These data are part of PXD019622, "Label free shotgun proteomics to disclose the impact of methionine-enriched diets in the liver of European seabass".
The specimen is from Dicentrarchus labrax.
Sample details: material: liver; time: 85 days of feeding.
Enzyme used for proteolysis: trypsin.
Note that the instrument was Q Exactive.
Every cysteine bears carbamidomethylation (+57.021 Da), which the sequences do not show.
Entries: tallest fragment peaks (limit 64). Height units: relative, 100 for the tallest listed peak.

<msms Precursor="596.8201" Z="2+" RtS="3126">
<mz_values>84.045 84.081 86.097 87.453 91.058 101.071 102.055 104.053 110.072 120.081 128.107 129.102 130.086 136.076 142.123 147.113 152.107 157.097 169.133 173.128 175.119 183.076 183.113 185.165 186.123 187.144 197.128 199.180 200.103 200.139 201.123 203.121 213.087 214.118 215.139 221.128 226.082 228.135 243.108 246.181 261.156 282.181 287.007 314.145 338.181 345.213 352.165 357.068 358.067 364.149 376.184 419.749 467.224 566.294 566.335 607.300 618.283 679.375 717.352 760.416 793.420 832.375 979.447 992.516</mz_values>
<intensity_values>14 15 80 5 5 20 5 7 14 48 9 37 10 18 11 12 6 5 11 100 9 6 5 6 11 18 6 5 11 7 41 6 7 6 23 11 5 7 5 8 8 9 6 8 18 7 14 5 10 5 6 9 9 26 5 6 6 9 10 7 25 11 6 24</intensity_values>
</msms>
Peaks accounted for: 84.045 = immonium E-H2O | 86.097 = immonium L/I | 101.071 = immonium Q | 102.055 = immonium E | 136.076 = immonium Y | 173.128 = a2+ | 175.119 = y1+ | 183.113 = b2-H2O+ | 200.103 = int(AQ) | 200.139 = int(NI-CO) | 201.123 = b2+ | 228.135 = int(NI) | 243.108 = int(QN) | 314.145 = int(AQN) | 338.181 = y2+ | 467.224 = y3+ | 566.294 = y4+ | 679.375 = y5+ | 793.420 = y6+ | 992.516 = y8+
Interpretation: TVAQNIVEYR
Chance of being right: 0.99
PTMs: none
Molecular formula: C52H85N15O17
Monoisotopic mass: 1191.6248 Da
Error: +0.7 ppm
Explained intensity: 50%
Backbone bonds with an ion: 7 of 9
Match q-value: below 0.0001
Organism: Dicentrarchus labrax
Precursor neutral mass: 1191.626 Da
Order taken from the database: T1-V2, A3-Q4